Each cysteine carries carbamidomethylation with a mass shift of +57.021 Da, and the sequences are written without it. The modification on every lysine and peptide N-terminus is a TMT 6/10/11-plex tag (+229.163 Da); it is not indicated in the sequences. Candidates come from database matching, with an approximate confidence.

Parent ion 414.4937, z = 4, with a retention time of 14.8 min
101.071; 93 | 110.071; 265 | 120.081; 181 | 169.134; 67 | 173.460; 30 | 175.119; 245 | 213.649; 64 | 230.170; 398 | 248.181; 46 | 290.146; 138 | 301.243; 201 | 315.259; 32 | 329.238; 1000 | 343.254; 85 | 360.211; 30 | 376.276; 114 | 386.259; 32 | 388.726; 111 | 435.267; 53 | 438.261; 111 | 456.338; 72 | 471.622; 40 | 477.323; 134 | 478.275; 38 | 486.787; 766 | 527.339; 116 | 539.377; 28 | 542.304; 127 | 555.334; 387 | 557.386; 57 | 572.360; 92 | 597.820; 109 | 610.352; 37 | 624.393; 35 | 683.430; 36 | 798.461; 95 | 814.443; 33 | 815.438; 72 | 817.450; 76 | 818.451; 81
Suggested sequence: VPEQPVKEDR
Estimated confidence: firm
Formula: C67[13C]8H125N17[15N]2O22 | Monoisotopic mass: 1653.9456 Da | Bond coverage: 7 of 9 | Species: Homo sapiens | Measured neutral mass: 1653.946 Da
Peak identities:
175.119 → y_1
290.146 → y_2
388.726 → y_4++
438.261 → y_5++
486.787 → y_6++
329.238 → b_1
555.334 → b_3
478.275 → y_6-NH3++
542.304 → y_7-NH3++
301.243 → a_1
527.339 → a_3
683.430 → int. PVKE
798.461 → int. PVKED
101.071 → Imm-Q
230.170 → intact tag

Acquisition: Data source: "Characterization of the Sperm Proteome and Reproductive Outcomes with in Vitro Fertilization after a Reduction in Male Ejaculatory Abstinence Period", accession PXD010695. The sample was sourced from Homo sapiens. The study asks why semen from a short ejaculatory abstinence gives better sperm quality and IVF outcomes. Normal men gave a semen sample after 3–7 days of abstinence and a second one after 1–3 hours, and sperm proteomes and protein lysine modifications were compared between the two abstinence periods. Experimental condition: material: sperm from semen; clinical group: normal. The digestion used trypsin. Spectra were acquired by HCD fragmentation; the instrument was Orbitrap Fusion.